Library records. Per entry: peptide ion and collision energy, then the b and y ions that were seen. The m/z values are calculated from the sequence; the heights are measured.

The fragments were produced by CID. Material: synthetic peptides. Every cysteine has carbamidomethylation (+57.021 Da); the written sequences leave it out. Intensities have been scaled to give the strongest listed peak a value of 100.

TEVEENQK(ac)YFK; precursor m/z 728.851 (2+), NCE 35
231.098 19 b2
294.181 19 y2
330.166 16 b3
457.245 39 y3
459.209 13 b4
499.751 1 y7^2
564.272 3 y8^2
582.264 9 b9^2
588.251 13 b5
613.806 100 y9^2
627.350 29 y4
678.328 5 y10^2
702.294 13 b6
755.409 21 y5
830.353 8 b7
869.452 48 y6
998.494 60 y7
1000.458 23 b8
1127.537 78 y8
1163.521 22 b9
1226.605 55 y9
1310.590 26 b10

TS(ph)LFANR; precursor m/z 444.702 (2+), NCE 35
175.119 6 y1
269.053 22 b2
289.162 20 y2
310.679 9 y5^2
360.199 71 y3
382.137 10 b3
507.267 100 y4
529.206 21 b4
600.243 3 b5
620.352 47 y5
787.350 4 y6

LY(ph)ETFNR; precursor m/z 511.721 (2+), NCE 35
175.119 4 y1
289.162 15 y2
357.121 64 b2
436.230 29 y3
455.179 1 y6^2
486.164 28 b3
537.278 43 y4
587.211 12 b4
666.321 100 y5
734.280 2 b5
848.323 3 b6
909.350 29 y6

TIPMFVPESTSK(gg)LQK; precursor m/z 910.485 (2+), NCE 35
566.304 1 y9^2
590.301 1 b5
689.369 6 b6
717.425 2 y5
803.419 100 y13^2
818.473 1 y6
1131.600 46 y9
1230.669 6 y10
1377.737 2 y11
1605.830 2 y13

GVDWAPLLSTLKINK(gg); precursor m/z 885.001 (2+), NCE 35
261.156 4 y1
375.199 13 y2
458.203 3 b4
459.274 2 y7^2
488.283 5 y3
529.241 27 b5
616.378 17 y4
620.885 14 y10^2
626.293 2 b6
641.364 1 b12^2
656.403 5 y11^2
697.906 2 b13^2
729.462 10 y5
739.377 5 b7
749.443 16 y12^2
806.956 9 y13^2
830.509 13 y6
852.461 18 b8
856.491 11 y14^2
917.541 36 y7
939.493 5 b9
1030.625 10 y8
1040.541 2 b10
1143.710 3 y9
1153.625 7 b11
1240.762 100 y10
1281.720 2 b12
1311.799 11 y11
1394.804 16 b13
1508.847 11 b14

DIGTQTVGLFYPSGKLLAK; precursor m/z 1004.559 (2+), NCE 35
331.234 2 y3
387.187 1 b4
444.318 4 y4
515.246 2 b5
572.413 1 y5
616.294 3 b6
629.434 4 y6
647.382 1 y12^2
715.362 7 b7
716.466 4 y7
747.440 3 y14^2
772.384 3 b8
811.469 7 y15^2
813.519 63 y8
839.446 2 b16^2
861.993 6 y16^2
885.468 7 b9
890.504 15 y17^2
895.988 2 b17^2
931.507 4 b18^2
947.046 42 y18^2
976.583 52 y9
1032.536 6 b10
1123.651 55 y10
1195.599 7 b11
1236.735 16 y11
1293.757 100 y12
1392.825 21 y13
1493.873 18 y14
1621.931 2 y15
1677.885 4 b16
1790.969 6 b17
1862.006 2 b18

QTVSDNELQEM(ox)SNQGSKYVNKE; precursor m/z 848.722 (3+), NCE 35
276.155 4 y2
390.198 8 y3
390.716 4 y6^2
462.743 8 y8^2
489.267 6 y4
583.794 13 y10^2
627.310 11 y11^2
652.330 9 y5
700.827 25 y12^2
765.349 38 y13^2
774.326 2 b7
780.425 4 y6
829.378 38 y14^2
885.920 55 y15^2
887.411 21 b8
924.479 2 y8
950.441 28 y16^2
1007.463 77 y17^2
1052.537 6 y9
1064.976 40 y18^2
1077.984 8 b19^2
1108.492 100 y19^2
1135.005 6 b20^2
1158.026 70 y20^2
1166.580 2 y10
1208.550 6 y21^2

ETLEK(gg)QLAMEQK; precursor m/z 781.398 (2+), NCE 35
275.171 17 y2
344.182 3 b3
404.214 28 y3
424.221 3 y7^2
473.224 2 b4
478.756 4 b7^2
514.275 3 b8^2
535.254 93 y4
545.290 20 y8^2
579.795 3 b9^2
606.292 100 y5
609.811 19 y9^2
644.316 3 b10^2
666.353 62 y10^2
708.345 8 b11^2
715.362 56 b5
716.877 60 y11^2
719.376 62 y6
843.421 9 b6
847.434 53 y7
956.505 33 b7
1027.542 42 b8
1089.572 47 y8
1158.582 26 b9
1218.615 21 y9
1287.625 20 b10
1331.699 3 y10
1415.683 19 b11

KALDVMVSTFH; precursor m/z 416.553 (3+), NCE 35
156.077 12 y1
246.116 8 y4^2
295.650 46 y5^2
303.145 7 y2
329.683 31 b6^2
361.171 19 y6^2
379.217 56 b7^2
410.705 7 y7^2
422.733 8 b8^2
428.250 4 b4
468.218 4 y8^2
473.257 10 b9^2
491.225 100 y4
524.760 6 y9^2
527.319 67 b5
546.792 3 b10^2
560.279 8 y10^2
590.293 61 y5
658.359 82 b6
721.334 3 y6
757.428 8 b7

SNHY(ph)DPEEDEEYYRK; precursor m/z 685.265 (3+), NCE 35
303.214 9 y2
315.174 8 y4^2
339.141 8 b3
379.695 12 y5^2
397.629 6 b6^2
444.217 29 y6^2
462.150 11 b7^2
466.277 22 y3
501.730 32 y7^2
526.672 8 b8^2
566.251 51 y8^2
582.171 14 b4
584.185 14 b9^2
629.341 49 y4
630.773 20 y9^2
648.706 11 b10^2
679.299 100 y10^2
697.198 77 b5
713.228 9 b11^2
736.812 15 y11^2
758.383 37 y5
794.250 8 b6
794.759 2 b12^2
858.327 51 y12^2
887.426 29 y6
923.293 29 b7
926.857 45 y13^2
954.341 26 b14^2
1002.453 26 y7
1052.336 18 b8
1131.495 15 y8
1167.363 17 b9
1260.538 2 y9
1296.405 5 b10
1357.591 3 y10
1425.448 3 b11

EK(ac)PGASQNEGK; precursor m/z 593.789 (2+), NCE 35
204.134 1 y2
300.155 22 b2
444.215 88 y9^2
447.220 2 y4
525.267 2 b5
575.278 7 y5
662.310 16 y6
733.348 2 y7
790.369 2 y8
887.422 100 y9

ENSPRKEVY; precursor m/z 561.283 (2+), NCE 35
182.081 17 y1
244.093 8 b2
281.150 17 y2
396.224 17 y6^2
421.212 25 b7^2
439.740 50 y7^2
470.746 83 b8^2
496.762 100 y8^2
538.287 17 y4
694.388 25 y5
712.374 17 b6
791.441 42 y6
841.416 17 b7
878.473 25 y7
940.485 8 b8

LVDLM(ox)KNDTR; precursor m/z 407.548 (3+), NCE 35
213.160 11 b2
276.167 14 y2
328.187 1 b3
390.687 2 y6^2
391.194 2 y3
447.229 6 y7^2
473.239 14 b8^2
505.237 100 y4
554.277 22 y9^2